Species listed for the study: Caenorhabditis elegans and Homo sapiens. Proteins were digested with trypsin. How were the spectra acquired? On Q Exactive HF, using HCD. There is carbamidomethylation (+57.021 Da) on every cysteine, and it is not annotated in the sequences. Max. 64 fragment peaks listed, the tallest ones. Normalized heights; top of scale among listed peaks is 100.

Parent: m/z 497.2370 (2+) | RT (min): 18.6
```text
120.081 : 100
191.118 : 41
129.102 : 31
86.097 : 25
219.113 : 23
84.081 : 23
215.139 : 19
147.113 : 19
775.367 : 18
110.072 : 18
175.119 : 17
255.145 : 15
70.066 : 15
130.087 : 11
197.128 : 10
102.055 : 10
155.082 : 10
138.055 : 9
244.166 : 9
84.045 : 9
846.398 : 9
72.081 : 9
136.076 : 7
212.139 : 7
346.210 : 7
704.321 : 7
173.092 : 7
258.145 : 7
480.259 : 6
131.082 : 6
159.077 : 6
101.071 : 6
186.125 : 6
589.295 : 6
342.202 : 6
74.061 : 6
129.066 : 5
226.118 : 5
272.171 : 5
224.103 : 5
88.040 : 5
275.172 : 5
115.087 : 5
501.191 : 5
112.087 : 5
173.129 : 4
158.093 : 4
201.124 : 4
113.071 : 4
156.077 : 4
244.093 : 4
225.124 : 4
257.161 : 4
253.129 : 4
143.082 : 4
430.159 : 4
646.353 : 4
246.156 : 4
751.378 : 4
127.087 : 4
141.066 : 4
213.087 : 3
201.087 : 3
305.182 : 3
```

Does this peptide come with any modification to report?
The answer is no.

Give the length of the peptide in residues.
Its length is 9 residues.

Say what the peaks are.
| m/z | ion |
|---|---|
| 147.113 | y1 +K |
| 275.172 | y2 +Q |
| 346.210 | y3 +A |
| 589.295 | y5 +DQ |
| 704.321 | y6 +D |
| 775.367 | y7 +A |
| 846.398 | y8 +A |
| 219.113 | b2 +FA |
| 129.102 | y1-H2O |
| 130.087 | y1-NH3 |
| 257.161 | y2-H2O |
| 258.145 | y2-NH3 |
| 191.118 | a2 |
| 430.159 | internal ADDQ |
| 84.045 | imm Q-NH3 |
| 84.081 | imm K-NH3 |
| 88.040 | imm D |
| 101.071 | imm Q |
| 120.081 | imm F |

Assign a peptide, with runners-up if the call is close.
{"FAADDQAQK": 0.99}

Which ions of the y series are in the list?
y1, y2, y3, y5, y6, y7 and y8.